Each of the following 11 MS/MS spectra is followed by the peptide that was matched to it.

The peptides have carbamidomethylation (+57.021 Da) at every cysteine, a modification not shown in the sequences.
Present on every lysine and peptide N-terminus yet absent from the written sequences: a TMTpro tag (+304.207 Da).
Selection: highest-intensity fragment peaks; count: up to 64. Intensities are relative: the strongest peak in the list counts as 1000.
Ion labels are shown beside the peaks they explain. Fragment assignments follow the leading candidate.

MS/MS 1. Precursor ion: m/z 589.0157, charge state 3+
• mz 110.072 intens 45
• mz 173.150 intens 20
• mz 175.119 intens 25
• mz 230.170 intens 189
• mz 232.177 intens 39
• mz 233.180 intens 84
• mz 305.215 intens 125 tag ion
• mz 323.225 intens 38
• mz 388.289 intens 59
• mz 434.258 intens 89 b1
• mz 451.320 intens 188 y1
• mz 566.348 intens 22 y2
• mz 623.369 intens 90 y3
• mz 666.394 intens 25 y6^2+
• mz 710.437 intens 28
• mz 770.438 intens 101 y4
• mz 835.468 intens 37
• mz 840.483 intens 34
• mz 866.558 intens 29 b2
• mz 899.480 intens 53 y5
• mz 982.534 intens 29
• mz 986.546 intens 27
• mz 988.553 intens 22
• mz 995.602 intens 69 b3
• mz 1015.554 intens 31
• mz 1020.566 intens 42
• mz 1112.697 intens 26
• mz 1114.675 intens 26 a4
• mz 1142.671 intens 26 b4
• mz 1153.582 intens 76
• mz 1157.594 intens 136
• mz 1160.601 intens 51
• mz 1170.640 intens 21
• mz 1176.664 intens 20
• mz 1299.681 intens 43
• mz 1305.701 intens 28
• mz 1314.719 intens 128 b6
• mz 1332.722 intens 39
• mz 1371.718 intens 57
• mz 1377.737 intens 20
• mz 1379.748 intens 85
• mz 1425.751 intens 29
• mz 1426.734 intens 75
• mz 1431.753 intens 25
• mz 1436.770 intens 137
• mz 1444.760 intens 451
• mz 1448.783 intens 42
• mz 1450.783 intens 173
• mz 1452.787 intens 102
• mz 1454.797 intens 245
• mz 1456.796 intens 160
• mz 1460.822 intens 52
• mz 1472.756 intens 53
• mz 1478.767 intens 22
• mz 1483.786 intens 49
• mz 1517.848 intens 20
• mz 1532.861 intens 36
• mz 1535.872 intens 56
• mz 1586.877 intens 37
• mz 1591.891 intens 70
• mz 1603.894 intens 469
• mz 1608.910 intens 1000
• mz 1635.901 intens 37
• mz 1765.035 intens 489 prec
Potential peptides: {"EKEFGDK": "good, 90%"}
Precursor error: +0.8 ppm
Intensity explained: 24%
Observed mass: 1764.025 Da

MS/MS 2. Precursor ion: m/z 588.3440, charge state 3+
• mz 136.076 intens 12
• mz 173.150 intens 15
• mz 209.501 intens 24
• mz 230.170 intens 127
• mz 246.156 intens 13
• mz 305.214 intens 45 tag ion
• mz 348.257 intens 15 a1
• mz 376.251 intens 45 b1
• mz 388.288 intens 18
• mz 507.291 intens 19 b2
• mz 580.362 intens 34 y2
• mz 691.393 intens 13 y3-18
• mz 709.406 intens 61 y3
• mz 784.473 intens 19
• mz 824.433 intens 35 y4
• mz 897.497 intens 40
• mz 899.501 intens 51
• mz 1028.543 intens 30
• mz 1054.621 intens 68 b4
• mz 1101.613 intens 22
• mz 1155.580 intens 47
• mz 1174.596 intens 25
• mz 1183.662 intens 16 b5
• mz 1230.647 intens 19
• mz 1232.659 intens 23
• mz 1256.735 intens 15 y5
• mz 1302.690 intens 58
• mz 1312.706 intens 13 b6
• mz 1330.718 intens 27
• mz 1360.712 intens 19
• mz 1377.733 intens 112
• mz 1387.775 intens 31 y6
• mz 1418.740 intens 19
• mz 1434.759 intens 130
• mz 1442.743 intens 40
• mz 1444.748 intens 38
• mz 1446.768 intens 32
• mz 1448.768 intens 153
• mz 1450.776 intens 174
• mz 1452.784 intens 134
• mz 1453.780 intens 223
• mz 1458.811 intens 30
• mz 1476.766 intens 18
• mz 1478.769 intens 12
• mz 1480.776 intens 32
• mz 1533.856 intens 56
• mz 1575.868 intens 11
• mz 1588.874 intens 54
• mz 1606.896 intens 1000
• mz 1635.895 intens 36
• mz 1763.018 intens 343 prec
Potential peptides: {"AMKDEEK": "good, 90%"}
Precursor error: -0.8 ppm
Intensity explained: 21%
Observed mass: 1762.010 Da

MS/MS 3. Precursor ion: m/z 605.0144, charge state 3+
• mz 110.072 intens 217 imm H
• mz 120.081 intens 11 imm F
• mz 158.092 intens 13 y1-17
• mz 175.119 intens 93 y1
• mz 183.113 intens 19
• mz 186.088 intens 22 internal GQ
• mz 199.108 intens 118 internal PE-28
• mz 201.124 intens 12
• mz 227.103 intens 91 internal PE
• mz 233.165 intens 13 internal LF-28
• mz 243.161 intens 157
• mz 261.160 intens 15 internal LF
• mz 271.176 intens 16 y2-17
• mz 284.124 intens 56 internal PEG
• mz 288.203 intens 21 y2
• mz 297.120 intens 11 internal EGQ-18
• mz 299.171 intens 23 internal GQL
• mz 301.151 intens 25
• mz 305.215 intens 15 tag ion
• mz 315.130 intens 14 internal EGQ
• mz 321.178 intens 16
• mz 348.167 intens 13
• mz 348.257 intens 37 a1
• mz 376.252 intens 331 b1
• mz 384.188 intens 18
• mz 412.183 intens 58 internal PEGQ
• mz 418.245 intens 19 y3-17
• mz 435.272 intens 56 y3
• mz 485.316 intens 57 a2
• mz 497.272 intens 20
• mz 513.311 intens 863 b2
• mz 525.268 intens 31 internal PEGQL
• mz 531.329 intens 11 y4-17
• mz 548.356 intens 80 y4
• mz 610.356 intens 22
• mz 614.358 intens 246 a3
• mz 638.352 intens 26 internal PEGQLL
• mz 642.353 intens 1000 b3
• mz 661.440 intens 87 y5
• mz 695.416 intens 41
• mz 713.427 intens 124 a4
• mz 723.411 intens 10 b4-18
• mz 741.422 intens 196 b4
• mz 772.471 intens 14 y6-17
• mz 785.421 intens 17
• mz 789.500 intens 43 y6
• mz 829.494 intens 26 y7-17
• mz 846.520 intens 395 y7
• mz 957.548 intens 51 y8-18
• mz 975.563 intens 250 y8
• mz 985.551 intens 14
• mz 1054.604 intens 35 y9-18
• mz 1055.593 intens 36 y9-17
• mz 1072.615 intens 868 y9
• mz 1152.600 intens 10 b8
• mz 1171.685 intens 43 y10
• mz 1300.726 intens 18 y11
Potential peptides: {"AHEVPEGQLLFIR": "firm, 99%"}
Precursor error: -0.3 ppm
Intensity explained: 94%
Observed mass: 1812.021 Da

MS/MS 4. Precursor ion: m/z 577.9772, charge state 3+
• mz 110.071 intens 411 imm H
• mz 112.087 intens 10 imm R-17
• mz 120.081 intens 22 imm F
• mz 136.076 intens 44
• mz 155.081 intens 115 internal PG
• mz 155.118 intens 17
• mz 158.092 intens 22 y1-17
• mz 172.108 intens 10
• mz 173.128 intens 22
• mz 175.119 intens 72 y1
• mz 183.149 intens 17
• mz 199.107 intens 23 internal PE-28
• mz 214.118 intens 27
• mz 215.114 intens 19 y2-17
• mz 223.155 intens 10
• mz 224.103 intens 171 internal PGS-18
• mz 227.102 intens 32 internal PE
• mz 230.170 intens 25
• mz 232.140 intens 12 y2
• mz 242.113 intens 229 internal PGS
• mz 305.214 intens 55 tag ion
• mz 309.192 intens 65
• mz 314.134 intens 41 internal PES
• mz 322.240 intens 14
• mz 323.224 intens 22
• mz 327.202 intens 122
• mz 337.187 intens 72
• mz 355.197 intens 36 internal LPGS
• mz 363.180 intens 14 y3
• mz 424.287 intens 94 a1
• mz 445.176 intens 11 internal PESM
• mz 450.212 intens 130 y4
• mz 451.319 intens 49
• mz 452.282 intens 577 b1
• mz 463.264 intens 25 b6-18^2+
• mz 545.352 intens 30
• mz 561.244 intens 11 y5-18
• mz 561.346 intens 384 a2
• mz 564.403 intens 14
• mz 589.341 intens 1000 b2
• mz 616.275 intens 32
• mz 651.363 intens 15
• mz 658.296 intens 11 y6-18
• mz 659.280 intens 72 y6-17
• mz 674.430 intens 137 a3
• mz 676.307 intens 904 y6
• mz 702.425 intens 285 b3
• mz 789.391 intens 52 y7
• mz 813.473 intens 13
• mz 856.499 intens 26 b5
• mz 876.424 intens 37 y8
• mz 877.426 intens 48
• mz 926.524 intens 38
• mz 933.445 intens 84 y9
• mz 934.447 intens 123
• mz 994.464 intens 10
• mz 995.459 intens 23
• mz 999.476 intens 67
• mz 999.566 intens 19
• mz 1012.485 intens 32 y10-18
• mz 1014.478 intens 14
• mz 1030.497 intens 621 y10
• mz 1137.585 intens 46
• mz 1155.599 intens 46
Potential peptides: {"FHLPGSIPESMGR": "firm, 99%"}
Precursor error: -0.1 ppm
Intensity explained: 85%
Observed mass: 1730.910 Da

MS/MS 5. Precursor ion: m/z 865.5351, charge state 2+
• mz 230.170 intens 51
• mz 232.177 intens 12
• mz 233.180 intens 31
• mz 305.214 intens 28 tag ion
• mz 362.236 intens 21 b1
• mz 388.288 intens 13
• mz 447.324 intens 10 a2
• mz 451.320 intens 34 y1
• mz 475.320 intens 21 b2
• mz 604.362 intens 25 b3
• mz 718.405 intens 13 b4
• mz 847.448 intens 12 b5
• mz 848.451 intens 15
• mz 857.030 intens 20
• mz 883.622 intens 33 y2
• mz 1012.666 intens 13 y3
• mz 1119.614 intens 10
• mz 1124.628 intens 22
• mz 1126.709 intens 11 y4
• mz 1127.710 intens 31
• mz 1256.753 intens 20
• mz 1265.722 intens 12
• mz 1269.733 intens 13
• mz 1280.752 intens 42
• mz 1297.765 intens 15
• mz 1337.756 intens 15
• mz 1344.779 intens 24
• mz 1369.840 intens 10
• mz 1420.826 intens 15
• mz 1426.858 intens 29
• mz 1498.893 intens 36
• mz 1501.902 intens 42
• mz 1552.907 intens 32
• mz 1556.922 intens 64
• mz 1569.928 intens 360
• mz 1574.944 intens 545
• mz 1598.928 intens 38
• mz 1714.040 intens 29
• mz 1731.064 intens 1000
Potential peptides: {"GIENEKK": "good, 90%"}
Precursor error: +0.0 ppm
Intensity explained: 8%
Observed mass: 1729.056 Da

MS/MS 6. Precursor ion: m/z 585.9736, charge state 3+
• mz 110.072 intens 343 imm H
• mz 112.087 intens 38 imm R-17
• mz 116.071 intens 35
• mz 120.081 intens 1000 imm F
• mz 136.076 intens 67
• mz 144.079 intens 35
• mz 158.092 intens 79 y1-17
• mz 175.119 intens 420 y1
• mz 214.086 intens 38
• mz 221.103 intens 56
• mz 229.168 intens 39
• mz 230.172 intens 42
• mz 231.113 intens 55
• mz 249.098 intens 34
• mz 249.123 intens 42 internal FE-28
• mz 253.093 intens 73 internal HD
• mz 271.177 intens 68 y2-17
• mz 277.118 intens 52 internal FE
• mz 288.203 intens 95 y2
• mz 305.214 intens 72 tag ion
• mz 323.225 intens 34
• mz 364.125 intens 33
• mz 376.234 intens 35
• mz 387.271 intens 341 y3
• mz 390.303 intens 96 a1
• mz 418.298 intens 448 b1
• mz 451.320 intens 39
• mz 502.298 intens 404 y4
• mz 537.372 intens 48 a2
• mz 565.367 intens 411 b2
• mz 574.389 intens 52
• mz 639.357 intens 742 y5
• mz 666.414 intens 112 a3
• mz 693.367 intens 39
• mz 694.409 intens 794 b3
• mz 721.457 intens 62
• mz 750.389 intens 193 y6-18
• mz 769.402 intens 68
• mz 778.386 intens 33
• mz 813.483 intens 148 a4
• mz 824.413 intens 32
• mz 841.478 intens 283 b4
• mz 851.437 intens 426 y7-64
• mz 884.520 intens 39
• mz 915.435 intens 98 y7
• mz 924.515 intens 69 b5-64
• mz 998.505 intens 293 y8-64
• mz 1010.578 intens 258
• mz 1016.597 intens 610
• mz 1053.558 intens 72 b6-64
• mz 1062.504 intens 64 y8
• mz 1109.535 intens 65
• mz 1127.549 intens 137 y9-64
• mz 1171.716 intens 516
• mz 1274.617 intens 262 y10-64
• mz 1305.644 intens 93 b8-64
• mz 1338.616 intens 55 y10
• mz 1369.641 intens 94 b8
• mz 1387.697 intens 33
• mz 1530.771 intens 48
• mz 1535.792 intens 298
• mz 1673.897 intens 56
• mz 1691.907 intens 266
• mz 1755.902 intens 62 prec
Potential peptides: {"LFEFM[Oxidation]EHDVLR": "firm, 99%"}
Precursor error: +0.2 ppm
Intensity explained: 73%
Observed mass: 1754.899 Da

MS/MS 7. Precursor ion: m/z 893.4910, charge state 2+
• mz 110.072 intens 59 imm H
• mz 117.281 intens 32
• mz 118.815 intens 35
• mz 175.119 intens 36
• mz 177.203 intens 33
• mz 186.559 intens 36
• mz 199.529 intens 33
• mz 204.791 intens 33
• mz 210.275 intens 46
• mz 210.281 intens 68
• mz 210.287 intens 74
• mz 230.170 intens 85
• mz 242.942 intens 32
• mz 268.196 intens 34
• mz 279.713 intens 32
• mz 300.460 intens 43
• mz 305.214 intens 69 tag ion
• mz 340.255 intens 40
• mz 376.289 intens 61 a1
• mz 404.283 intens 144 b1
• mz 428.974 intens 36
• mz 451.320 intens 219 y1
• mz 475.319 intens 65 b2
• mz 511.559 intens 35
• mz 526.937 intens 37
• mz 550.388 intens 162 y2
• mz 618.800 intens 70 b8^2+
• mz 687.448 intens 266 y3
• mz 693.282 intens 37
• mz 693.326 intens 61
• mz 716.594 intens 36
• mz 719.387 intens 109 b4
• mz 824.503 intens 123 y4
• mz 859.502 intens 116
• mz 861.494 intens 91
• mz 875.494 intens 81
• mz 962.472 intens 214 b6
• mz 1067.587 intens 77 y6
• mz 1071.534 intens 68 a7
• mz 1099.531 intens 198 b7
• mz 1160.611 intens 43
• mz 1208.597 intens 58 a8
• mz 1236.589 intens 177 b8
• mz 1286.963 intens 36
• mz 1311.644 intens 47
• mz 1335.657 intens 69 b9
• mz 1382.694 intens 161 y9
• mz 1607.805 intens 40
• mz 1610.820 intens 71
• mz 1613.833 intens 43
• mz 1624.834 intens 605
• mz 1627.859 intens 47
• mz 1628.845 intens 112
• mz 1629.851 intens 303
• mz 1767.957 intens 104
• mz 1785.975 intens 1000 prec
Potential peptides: {"VAEDNEHHVK": "firm, 99%"}
Precursor error: +0.5 ppm
Intensity explained: 56%
Observed mass: 1784.967 Da

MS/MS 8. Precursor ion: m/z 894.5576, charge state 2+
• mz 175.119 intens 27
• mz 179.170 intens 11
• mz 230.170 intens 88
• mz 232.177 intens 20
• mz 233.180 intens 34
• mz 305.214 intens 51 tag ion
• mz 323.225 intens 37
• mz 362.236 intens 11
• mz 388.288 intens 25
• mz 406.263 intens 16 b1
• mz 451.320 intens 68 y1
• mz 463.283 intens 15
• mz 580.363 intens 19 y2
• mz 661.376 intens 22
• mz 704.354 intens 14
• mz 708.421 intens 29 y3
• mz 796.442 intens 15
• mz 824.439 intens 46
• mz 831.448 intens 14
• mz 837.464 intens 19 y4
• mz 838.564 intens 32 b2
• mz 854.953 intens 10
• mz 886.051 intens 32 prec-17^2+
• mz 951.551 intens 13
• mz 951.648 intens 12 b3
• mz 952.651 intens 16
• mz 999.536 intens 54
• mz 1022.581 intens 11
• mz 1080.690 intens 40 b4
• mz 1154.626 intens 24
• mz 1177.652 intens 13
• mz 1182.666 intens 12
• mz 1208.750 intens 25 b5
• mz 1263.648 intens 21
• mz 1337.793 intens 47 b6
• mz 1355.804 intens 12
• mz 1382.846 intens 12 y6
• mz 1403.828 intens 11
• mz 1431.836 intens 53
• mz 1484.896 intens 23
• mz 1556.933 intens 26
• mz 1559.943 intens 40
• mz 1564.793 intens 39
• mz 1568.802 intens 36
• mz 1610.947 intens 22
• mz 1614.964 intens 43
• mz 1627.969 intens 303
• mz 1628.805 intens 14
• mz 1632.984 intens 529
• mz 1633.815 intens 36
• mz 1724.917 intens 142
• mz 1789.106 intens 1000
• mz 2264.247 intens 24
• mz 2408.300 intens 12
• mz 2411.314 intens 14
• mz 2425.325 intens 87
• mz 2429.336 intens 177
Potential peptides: {"TKIEQEK": "good, 90%"}
Precursor error: +1.8 ppm
Intensity explained: 11%
Observed mass: 1787.101 Da

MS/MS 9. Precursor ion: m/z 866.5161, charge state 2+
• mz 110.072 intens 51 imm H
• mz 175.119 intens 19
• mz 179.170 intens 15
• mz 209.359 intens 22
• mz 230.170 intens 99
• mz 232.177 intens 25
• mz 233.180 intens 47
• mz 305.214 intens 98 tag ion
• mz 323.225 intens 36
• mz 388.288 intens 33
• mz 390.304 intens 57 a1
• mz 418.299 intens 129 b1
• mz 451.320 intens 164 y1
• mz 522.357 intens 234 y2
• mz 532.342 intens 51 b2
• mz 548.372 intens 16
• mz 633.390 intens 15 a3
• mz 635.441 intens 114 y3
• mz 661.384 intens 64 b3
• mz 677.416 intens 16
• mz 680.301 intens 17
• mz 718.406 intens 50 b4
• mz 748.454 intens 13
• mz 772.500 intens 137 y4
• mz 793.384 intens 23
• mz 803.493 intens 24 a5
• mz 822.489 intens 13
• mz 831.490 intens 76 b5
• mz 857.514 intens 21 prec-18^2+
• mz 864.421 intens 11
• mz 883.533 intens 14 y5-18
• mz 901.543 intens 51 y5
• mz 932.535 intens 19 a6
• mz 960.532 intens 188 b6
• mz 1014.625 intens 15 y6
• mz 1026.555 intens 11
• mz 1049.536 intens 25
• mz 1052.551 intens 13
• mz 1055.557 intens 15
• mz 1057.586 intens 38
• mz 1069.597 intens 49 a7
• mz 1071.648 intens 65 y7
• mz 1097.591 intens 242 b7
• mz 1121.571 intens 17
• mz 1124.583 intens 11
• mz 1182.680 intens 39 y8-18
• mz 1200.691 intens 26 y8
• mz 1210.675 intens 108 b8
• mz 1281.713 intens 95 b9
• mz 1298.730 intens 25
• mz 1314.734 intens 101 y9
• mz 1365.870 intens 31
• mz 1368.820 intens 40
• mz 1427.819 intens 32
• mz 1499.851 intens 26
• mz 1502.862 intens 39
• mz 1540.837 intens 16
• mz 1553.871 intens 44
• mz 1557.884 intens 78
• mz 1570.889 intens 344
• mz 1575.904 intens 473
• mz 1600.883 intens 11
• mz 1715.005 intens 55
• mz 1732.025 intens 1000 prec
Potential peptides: {"INEGLEHIAK": "firm, 99%"}
Precursor error: +0.0 ppm
Intensity explained: 65%
Observed mass: 1731.018 Da

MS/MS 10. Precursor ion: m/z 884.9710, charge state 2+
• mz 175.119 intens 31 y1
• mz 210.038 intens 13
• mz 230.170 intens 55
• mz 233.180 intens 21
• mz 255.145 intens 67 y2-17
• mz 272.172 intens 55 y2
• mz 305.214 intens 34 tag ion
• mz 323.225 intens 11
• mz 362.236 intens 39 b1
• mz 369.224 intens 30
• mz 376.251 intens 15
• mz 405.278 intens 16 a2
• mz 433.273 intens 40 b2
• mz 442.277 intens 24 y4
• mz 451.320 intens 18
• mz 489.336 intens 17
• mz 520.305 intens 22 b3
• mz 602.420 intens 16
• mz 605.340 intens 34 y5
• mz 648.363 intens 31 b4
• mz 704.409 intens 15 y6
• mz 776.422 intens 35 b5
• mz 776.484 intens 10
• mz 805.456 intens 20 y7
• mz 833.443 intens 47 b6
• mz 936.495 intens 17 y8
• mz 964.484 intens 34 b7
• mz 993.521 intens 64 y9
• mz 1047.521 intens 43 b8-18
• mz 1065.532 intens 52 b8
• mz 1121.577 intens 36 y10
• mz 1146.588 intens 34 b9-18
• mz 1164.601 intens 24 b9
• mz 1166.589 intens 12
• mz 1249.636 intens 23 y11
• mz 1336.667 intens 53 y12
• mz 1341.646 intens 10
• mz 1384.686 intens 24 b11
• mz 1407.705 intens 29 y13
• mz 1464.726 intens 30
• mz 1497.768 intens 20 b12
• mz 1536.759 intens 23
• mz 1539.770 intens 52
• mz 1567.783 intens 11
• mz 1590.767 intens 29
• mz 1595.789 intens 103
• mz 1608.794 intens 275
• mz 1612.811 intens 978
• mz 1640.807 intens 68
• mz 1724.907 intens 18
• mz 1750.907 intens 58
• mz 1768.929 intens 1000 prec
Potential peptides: {"GASQQGMTVYGLPR": "firm, 99%"}
Precursor error: +0.7 ppm
Intensity explained: 51%
Observed mass: 1767.927 Da

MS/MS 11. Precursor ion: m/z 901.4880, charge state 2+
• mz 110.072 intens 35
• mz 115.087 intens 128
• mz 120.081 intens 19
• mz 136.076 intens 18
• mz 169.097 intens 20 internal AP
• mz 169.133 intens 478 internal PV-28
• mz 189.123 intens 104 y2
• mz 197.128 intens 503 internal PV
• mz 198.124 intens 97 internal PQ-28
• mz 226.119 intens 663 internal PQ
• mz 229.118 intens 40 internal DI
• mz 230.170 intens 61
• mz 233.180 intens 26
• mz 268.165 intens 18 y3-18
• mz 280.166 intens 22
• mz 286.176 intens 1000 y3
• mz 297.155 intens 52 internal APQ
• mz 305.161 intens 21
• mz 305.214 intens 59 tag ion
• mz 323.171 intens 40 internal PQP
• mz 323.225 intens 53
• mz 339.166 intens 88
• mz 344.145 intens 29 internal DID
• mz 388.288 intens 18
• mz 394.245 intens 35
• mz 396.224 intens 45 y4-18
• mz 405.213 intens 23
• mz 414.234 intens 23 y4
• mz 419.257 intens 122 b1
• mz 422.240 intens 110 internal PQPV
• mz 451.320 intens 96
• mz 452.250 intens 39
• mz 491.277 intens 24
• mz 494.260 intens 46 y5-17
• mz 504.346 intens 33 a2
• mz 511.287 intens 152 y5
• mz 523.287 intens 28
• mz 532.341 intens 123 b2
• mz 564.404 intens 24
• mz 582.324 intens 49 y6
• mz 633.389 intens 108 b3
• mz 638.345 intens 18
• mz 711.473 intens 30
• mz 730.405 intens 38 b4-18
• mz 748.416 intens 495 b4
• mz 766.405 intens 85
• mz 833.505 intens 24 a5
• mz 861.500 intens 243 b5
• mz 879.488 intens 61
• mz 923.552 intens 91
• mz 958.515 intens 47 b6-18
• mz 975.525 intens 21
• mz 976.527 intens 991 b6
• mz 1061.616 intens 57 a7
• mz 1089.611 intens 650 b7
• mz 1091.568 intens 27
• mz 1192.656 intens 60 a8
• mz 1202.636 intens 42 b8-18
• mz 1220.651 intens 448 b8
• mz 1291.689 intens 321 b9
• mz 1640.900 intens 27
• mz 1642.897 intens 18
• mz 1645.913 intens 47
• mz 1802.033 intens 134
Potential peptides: {"NLTDIDLMAPQPVA": "firm, 99%"}
Precursor error: -0.1 ppm
Intensity explained: 85%
Observed mass: 1800.961 Da

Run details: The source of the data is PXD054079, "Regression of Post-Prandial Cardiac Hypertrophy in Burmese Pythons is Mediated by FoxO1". Sample source (organism): Python bivittatus. The sample was digested using trypsin. Spectra from Q Exactive HF-X. Peaks come from MaxQuant's processed lists, in which most multiply charged fragments are given as 1+.